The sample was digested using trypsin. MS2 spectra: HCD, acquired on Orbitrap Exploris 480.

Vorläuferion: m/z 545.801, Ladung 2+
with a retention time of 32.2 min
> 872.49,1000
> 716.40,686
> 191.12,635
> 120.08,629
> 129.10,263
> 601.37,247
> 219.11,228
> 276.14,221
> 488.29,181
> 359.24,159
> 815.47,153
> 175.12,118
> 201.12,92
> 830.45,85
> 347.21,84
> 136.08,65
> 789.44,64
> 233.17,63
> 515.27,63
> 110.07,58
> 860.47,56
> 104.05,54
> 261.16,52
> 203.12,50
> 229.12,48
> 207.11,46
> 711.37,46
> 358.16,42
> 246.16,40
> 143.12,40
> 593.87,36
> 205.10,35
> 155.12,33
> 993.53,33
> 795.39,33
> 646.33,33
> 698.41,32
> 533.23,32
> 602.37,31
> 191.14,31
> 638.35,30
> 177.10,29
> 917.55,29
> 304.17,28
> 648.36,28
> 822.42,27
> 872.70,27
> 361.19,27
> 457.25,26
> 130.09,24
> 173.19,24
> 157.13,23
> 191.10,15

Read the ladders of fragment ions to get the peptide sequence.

For precursor m/z 545.801 and charge 2+: neutral mass 1089.587 Da.

Reading the y ions from the C-terminus, with water plus a proton (19.018) as the start:
y1 175.12: +156.10 = R
y2 246.16: +71.04 = A
y3 359.24: +113.08 = L/I
y4 488.29: +129.05 = E
y5 601.37: +113.08 = L/I
y6 716.40: +115.03 = D
y7 815.47: +99.07 = V
y8 872.49: +57.02 = G
How far from the last y ion to MH+? 218.10 = possibly A + F

The b series is read from the N-terminus and starts from a proton (1.007):
b2 219.11: +218.10 = possibly A + F
b3 276.14: +57.03 = G

Result: <gap 218.10>GVDLELAR, incomplete where a mass is shown. L is written for L/I.

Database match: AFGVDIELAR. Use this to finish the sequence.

218.10 = AF (calculated 218.106)
Its calculated mass is 1089.582 Da, and the precursor gives 1089.587.

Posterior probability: 99%
Assigned peaks:
imm(F) 120.08
y1 175.12
internal FG-CO 177.10
a2 191.12
internal DI-CO 201.12
internal FG 205.10
b2 219.11
internal DI 229.12
y2 246.16
b3 276.14
internal FGV 304.17
internal DIE 358.16
y3 359.24
y4 488.29
y5 601.37
y6 716.40
y7 815.47
y8 872.49